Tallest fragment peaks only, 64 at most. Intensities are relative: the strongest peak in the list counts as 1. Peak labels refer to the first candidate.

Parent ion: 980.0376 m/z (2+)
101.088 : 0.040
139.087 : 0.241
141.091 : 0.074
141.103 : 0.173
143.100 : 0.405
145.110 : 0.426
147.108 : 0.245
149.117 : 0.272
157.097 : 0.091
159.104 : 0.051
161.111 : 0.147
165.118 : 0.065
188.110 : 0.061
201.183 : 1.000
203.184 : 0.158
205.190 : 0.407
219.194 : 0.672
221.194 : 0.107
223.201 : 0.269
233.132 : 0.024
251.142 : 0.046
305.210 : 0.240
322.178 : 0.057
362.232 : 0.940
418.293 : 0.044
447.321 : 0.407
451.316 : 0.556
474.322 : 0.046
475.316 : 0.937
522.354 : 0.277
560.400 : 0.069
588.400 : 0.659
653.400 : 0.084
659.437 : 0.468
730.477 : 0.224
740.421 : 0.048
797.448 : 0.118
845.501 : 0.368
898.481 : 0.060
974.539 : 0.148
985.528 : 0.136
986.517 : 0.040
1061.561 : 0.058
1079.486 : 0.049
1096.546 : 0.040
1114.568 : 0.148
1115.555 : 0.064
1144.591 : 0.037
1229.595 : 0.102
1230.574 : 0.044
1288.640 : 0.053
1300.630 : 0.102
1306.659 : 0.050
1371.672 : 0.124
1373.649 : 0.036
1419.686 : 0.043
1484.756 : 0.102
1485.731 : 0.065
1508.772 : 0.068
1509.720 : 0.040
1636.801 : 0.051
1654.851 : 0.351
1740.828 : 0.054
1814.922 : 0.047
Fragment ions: {"451.316": "y1", "522.354": "y2", "653.400": "y3", "740.421": "y4", "797.448": "y5", "898.481": "y6", "985.528": "y7", "1114.568": "y8", "1229.595": "y9", "1300.630": "y10", "1371.672": "y11", "1484.756": "y12", "362.232": "b1", "475.316": "b2", "588.400": "b3", "659.437": "b4", "730.477": "b5", "845.501": "b6", "974.539": "b7", "1061.561": "b8", "1306.659": "b11", "1508.772": "b13", "1096.546": "y8-H2O", "1419.686": "b12-H2O", "447.321": "a2", "560.400": "a3", "305.210": "cleaved tag"}
Best match: [iTRAQ8plex]-GILAADESTGSMAK[iTRAQ8plex]
Confidence in the match: confident
Alternative assignments: -
Modified residues: an iTRAQ 8-plex tag on the N-terminus and an iTRAQ 8-plex tag on K14; Formula: C69[13C]14H143N21[15N]2O28S; Calculated monoisotopic mass: 1958.0604 Da; Mass error: +0.1 ppm; Bond coverage: 13 of 13; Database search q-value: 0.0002; Measured neutral mass: 1958.061 Da

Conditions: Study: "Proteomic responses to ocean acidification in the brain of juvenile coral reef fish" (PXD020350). The origin of the sample is Acanthochromis polyacanthus. Recorded for this sample: material: whole brain; time: juvenile, 5 weeks old; extract: protein, tryptic peptides, SCX fractionated; mixed channels: control and elevated CO2 (short-term, long-term, inter-generational) for sensitive and tolerant parental phenotypes. Protease used: trypsin. Spectra from Q Exactive HF.